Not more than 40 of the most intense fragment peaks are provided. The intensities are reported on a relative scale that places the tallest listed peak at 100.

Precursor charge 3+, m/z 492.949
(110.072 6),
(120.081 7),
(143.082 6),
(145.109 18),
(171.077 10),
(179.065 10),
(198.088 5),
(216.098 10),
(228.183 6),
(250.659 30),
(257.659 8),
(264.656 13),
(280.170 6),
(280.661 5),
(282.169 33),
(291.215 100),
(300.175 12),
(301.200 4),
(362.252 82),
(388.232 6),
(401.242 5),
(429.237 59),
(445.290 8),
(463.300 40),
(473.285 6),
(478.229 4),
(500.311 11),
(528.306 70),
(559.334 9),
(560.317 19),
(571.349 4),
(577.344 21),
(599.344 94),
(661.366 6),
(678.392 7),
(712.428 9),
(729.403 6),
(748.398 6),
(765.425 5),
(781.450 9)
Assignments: 291.215 = y(1) +K[+144.1021], 362.252 = y(2) +A, 463.300 = y(3) +T, 577.344 = y(4) +N, 678.392 = y(5) +T, 765.425 = y(6) +S, 282.169 = b(1) +[+144.1021]-H, 429.237 = b(2) +F, 528.306 = b(3) +V, 264.656 = b(3)^2, 599.344 = b(4) +A, 300.175 = b(4)^2, 712.428 = b(5) +L, 445.290 = y(3)-H2O, 559.334 = y(4)-H2O, 560.317 = y(4)-NH3, 280.170 = y(4)-H2O^2, 280.661 = y(4)-NH3^2, 661.366 = y(5)-NH3, 748.398 = y(6)-NH3, 781.450 = b(6)-H2O, 401.242 = a(2), 500.311 = a(3), 571.349 = a(4), 198.088 = int. TN-H2O, 216.098 = int. TN, 110.072 = imm. H, 120.081 = imm. F, 145.109 = intact tag
Rank 1: [+144.1021]-HFVALSTNTAK[+144.1021] (confidence 0.99)
Molecular formula: C61[13C]6H109N17[15N]2O18; Calculated monoisotopic mass: 1475.8340 Da; Explained intensity: 88%; Measured neutral mass: 1475.825 Da; Order taken from the database: none

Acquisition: This one is from Mus musculus. Proteins were cut into peptides with trypsin. Instrument: Q Exactive.